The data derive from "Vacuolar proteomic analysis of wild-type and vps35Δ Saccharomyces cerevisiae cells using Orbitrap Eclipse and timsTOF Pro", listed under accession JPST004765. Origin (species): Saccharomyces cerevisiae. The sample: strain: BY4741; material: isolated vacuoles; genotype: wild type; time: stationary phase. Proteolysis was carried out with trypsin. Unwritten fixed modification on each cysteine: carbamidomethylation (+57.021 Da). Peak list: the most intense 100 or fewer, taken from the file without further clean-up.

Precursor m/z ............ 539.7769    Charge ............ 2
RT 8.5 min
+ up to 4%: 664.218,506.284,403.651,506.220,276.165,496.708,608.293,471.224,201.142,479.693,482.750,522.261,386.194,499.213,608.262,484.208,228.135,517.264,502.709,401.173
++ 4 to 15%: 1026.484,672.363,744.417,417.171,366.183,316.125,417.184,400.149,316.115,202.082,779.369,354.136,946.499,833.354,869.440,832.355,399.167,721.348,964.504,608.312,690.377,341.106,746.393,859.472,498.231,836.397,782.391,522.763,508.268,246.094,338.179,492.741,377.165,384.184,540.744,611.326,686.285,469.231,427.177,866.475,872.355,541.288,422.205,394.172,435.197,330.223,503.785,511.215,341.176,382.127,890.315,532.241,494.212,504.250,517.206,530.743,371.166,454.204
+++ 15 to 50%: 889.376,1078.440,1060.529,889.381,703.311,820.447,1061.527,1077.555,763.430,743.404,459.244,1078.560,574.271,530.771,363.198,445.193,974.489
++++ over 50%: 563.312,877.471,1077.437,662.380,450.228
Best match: NSGGTVLSSTR [confident]
Elemental formula: C42H75N15O18
Monoisotopic mass: 1077.5415 Da
Error: -2.0 ppm
Explained intensity: 35%
Backbone bonds with an ion: 9 of 10
Protein: Congo red hypersensitive protein 2 (UTR2, P32623)
Location: 124-134
Stretches of unproven order: T10-R11
Fragment matches:
202.082: b2
276.165: y2
316.125: b4
363.198: y3
400.149: b5-NH3
417.171: b5
450.228: y4
482.750: y10++
498.231: b6-H2O
499.213: b6-NH3
530.771: precursor-H2O++
563.312: y5
662.380: y6
746.393: y7-NH3
763.430: y7
820.447: y8
877.471: y9
946.499: y10-H2O
964.504: y10